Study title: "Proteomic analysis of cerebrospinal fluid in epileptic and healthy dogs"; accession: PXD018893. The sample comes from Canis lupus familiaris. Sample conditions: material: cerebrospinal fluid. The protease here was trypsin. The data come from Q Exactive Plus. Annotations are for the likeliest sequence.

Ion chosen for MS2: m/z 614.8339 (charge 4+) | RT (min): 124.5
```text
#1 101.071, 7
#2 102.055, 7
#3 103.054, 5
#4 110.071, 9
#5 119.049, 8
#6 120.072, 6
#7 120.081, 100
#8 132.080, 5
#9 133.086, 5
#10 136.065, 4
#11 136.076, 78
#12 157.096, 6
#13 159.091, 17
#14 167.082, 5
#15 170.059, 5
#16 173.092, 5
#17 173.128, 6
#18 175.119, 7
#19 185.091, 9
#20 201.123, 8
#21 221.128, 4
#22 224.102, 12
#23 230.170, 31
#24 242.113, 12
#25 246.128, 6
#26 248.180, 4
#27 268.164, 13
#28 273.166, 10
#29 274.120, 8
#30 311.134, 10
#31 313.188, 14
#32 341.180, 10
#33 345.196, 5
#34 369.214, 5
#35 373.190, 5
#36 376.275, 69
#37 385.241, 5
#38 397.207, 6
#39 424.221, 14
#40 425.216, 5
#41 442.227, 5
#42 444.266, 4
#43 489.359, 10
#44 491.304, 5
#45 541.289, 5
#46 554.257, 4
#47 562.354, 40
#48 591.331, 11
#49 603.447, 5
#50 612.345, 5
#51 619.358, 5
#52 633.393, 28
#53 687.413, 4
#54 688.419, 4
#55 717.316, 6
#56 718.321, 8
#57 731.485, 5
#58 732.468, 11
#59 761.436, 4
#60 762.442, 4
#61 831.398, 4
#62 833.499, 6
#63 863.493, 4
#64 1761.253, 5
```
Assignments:
376.275,y1
562.354,y2
633.393,y3
732.468,y4
833.499,y5
173.092,b2
385.241,b4
273.166,y2-NH3++
268.164,b3-H2O
157.096,int GV
167.082,int PS-H2O
173.128,int IS-CO
185.091,int PS
201.123,int IS
224.102,int PSG-H2O
242.113,int PSG
246.128,int C[Carbamidomethyl]L-CO
274.120,int C[Carbamidomethyl]L
341.180,int PSGV
373.190,int LVC[Carbamidomethyl]
442.227,int PSGVT
120.081,F immonium
136.076,Y immonium
159.091,W immonium
230.170,intact tag
Plausible peptides:
* ATLVC[Carbamidomethyl]LISDFYPSGVTVAWK[TMT6plex] [highly likely]
Mods: carbamidomethylation on C5 and a TMT 6/10/11-plex tag on K20
Monoisotopic mass: 2455.3024 Da
Precursor error: +1.7 ppm
Share of listed intensity explained: 68%
Backbone bonds with an ion: 7 of 19
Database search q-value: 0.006
Observed mass: 2455.306 Da